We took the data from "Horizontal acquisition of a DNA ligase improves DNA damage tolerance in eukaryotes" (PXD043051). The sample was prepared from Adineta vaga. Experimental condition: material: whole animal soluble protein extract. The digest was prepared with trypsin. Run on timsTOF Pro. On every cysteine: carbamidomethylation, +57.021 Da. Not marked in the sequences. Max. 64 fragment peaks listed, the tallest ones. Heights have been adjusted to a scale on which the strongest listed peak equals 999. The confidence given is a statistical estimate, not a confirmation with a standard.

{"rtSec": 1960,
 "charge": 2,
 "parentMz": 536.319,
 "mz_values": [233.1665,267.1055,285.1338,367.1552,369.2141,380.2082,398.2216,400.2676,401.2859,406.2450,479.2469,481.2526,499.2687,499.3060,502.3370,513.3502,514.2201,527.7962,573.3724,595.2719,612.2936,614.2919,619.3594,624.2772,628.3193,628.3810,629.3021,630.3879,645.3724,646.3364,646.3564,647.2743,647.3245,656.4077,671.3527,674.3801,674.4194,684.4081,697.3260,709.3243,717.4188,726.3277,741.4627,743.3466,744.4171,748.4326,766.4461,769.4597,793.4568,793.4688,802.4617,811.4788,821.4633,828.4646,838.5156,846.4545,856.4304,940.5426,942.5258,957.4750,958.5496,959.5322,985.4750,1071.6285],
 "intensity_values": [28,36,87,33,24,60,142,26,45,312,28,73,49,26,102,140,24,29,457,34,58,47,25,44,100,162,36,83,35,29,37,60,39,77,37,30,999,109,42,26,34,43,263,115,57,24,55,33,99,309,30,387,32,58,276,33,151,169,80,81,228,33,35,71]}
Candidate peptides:
- IFHTATLLR [0.99]
Mods: none; Chemical formula: C50H82N14O12; Explained intensity: 56%; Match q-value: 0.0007; Observed mass: 1070.623 Da; Residues whose order the peaks leave open: L7-R9
Assigned peaks: 233.1665 = a(2) | 285.1338 = FH internal | 380.2082 = b(3)-H2O | 398.2216 = b(3) | 401.2859 = y(3) | 406.2450 = y(7)²⁺ | 481.2526 = b(4)-H2O | 499.2687 = b(4) | 502.3370 = y(4) | 573.3724 = y(5) | 656.4077 = y(6)-H2O | 671.3527 = b(6) | 674.4194 = y(6) | 793.4688 = y(7)-H2O | 811.4788 = y(7) | 940.5426 = y(8)-H2O | 958.5496 = y(8) | 1071.6285 = p